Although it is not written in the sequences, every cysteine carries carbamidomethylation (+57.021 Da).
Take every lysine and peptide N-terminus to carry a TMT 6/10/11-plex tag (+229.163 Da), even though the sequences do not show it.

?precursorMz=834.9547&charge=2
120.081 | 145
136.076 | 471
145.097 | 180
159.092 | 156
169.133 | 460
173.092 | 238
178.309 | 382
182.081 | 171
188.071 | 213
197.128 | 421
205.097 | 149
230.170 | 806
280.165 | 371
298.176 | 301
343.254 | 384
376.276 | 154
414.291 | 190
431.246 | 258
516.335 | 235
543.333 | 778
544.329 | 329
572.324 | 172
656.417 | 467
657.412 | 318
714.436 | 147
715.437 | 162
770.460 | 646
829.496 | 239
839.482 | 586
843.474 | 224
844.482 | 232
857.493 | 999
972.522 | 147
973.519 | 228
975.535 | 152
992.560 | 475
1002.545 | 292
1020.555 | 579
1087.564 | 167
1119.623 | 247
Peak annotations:
  136.076 imm Y
  145.097 internal-TA-CO
  169.133 internal-VP-CO
  173.092 internal-TA
  182.081 y1
  197.128 internal-VP
  230.170 intact tag
  280.165 internal-PVT-H2O
  298.176 internal-PVT
  343.254 b1
  414.291 b2
  543.333 b3
  656.417 b4
  770.460 b5
  829.496 a6
  839.482 b6-H2O
  857.493 b6
  992.560 a7
  1002.545 b7-H2O
  1020.555 b7
  1119.623 b8
Interpretation: LAELNSYVPVTAY
Confidence: confident
Alternative assignments: none in contention
Molecular formula: C75[13C]4H122N15[15N]O23 | Calculated mass: 1667.8973 Da | Cleavages seen: 9 of 12 | Measured neutral mass: 1667.895 Da | Residues the ladder does not order: P9-A12

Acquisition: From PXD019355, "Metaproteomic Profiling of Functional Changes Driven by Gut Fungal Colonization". The sample was taken from Mus musculus. Sample details: material: jejunal tissue. Digestion was done with trypsin. Tandem mass spectra were obtained on Orbitrap Fusion Lumos by means of HCD fragmentation.